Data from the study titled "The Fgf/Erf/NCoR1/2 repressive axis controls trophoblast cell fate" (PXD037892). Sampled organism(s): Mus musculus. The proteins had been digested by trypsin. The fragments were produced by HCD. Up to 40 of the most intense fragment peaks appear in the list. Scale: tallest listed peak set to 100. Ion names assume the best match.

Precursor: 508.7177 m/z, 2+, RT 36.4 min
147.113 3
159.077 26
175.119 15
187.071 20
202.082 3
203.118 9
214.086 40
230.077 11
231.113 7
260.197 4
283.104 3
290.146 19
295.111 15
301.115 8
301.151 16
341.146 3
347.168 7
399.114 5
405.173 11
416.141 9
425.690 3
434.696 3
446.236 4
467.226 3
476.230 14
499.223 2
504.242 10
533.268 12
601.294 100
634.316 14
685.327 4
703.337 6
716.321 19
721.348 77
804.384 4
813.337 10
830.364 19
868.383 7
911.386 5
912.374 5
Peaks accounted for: 159.077 a2 | 175.119 y1 | 187.071 b2 | 202.082 int. ND-CO | 230.077 int. ND | 283.104 b3-H2O | 290.146 y2 | 301.115 b3 | 301.151 y5(2+) | 399.114 b4-NH3 | 405.173 y3 | 416.141 b4 | 504.242 y4 | 601.294 y5 | 716.321 y6 | 813.337 y7-NH3 | 830.364 y7
Plausible peptides:
* DANDPVDDR - 99%
Mods: none | Elemental formula: C39H61N13O19 | Calculated monoisotopic mass: 1015.4207 Da | Precursor error: +0.2 ppm | Share of listed intensity explained: 54% | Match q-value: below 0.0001 | Species: Mus musculus | Residues whose order the peaks leave open: D1-A2
Likely also present: FM[+15.9949]STSVGDR, 2+, precursor 508.23. Ions: 295.111 b2 | 347.168 y3 | 446.236 y4 | 533.268 y5 | 634.316 y6 | 721.348 y7 | 868.383 y8